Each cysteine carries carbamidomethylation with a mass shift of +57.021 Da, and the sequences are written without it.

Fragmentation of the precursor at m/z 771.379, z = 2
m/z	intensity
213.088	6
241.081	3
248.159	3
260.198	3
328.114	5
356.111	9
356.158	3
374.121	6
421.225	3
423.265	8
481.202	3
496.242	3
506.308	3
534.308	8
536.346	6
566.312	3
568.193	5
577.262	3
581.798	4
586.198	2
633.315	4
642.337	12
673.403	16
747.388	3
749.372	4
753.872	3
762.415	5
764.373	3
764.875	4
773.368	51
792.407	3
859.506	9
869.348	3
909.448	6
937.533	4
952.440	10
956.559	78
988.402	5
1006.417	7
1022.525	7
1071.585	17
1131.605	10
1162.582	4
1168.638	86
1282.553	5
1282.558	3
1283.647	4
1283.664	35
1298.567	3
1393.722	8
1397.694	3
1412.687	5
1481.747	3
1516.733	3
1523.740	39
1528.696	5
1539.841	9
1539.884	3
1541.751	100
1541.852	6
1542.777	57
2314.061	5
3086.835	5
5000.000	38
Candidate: EEDPDPSVHLYLK
Certainty: 99%
Modifications: none
Theoretical neutral mass: 1540.7409 Da
Matched intensity: 56%
Precursor neutral mass: 1540.743 Da
Order not fixed by the main ion series: S7-V8, L12-K13
Fragment assignments: DP internal = 213.09, b2-H2O = 241.08, y2 = 260.20, DPD internal = 328.11, b3-H2O = 356.11, b3 = 374.12, y3 = 423.27, PDPSV internal = 496.24, PSVHL internal = 534.31, y4 = 536.35, b5-H2O = 568.19, b5 = 586.20, y11 2+ = 642.34, y5 = 673.40, y7 = 859.51, b8 = 869.35, y8 = 956.56, b9-H2O = 988.40, b9 = 1006.42, y9 = 1071.59, y10 = 1168.64, b11 = 1282.56, y11 = 1283.66, precursor = 1541.75

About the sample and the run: Taxon: Adineta vaga. Experimental condition: material: whole animal soluble protein extract. Peptides were generated by digestion with trypsin. The instrument was timsTOF Pro.